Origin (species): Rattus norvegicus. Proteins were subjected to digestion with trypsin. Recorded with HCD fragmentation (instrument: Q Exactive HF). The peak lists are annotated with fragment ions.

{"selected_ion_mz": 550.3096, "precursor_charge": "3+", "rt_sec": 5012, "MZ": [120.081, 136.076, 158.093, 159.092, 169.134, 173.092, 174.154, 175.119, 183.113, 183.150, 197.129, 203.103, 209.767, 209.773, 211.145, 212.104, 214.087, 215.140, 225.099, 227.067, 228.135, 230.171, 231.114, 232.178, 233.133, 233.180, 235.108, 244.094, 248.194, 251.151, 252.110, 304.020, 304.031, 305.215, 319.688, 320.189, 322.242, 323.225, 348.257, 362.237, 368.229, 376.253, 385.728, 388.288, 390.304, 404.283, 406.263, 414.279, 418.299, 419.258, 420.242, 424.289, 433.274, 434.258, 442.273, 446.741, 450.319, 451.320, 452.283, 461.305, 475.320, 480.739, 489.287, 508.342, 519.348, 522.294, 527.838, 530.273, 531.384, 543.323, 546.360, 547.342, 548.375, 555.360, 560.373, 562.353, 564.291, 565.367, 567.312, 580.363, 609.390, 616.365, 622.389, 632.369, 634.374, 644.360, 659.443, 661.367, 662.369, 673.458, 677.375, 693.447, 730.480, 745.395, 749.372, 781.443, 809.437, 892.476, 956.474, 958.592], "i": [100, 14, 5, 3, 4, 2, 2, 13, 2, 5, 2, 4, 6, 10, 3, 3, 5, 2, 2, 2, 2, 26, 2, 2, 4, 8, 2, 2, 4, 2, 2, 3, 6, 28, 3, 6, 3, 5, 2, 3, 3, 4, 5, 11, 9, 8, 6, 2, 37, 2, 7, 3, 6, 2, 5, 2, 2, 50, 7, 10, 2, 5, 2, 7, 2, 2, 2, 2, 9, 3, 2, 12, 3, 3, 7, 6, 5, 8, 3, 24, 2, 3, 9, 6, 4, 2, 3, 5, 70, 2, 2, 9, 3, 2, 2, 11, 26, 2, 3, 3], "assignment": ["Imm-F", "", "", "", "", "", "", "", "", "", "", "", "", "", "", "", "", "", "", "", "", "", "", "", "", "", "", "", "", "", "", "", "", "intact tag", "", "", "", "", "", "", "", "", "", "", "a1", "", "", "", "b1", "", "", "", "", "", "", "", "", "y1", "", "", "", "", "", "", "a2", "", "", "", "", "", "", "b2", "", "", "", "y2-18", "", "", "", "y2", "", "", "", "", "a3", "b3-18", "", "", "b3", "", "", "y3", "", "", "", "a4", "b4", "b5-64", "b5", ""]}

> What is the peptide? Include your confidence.
(tmtpro)-LEDFM(ox)IEK(tmtpro) (confidence 99%)

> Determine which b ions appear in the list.
b1, b2, b3, b4 and b5.

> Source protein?
Cytochrome P450 2A1 (Cyp2a1, P11711), residues 243 to 250; number of other genes with the same peptide: 1.

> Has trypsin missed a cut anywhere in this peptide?
There are none.

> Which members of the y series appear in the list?
y1, y2 and y3.